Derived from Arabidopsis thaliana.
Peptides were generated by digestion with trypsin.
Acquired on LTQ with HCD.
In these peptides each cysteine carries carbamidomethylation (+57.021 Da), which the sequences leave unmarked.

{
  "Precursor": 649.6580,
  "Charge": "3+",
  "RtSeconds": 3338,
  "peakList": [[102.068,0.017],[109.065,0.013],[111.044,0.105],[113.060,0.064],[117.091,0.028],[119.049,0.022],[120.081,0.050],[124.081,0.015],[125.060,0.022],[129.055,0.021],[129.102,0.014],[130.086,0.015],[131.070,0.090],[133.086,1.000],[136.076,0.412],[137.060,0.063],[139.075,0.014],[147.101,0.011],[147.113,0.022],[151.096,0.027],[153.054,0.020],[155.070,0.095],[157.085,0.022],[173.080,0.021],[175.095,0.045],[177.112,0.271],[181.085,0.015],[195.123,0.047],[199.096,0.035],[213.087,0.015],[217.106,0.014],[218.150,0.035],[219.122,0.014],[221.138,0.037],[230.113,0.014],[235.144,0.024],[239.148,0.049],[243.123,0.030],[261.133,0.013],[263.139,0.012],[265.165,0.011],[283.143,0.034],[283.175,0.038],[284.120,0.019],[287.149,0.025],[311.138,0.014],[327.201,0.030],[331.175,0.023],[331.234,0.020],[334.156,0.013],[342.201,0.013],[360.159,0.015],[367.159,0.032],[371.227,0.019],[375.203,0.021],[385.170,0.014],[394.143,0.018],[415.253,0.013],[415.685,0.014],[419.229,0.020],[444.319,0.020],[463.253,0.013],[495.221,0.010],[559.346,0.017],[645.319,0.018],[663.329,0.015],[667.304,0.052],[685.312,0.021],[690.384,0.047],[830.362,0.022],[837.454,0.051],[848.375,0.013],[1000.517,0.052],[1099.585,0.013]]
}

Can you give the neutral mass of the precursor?
1945.952 Da. Working: subtract the proton mass 1.00728 from the m/z, then multiply by 3.

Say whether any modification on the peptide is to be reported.
No.

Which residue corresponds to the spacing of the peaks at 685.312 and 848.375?
Delta = 163.063; match: tyrosine (Y) (residue mass 163.063).

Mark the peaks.
y(1) +K 147.113; y(2) +A 218.150; y(3) +L 331.234; y(4) +L 444.319; y(5) +D 559.346; y(6) +M 690.384; y(7) +F 837.454; y(7)++ 419.229; y(8) +Y 1000.517; y(9) +V 1099.585; b(2) +QT 230.113; b(7) 685.312; b(8) +Y 848.375; y(1)-H2O 129.102; y(1)-NH3 130.086; b(2)-NH3 213.087; b(3)-H2O 283.143; b(3)-NH3 284.120; b(5)-H2O 495.221; b(7)-H2O 667.304; b(8)-H2O 830.362; int. DLL 342.201; int. MDL 360.159; int. TAPD 385.170; int. FMD 394.143; imm F 120.081; imm Y 136.076

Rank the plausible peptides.
QTAPDATYVYFMDLLAK (prob. 0.99)

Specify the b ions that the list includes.
b2, b7 and b8.

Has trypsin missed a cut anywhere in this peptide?
No missed cleavages.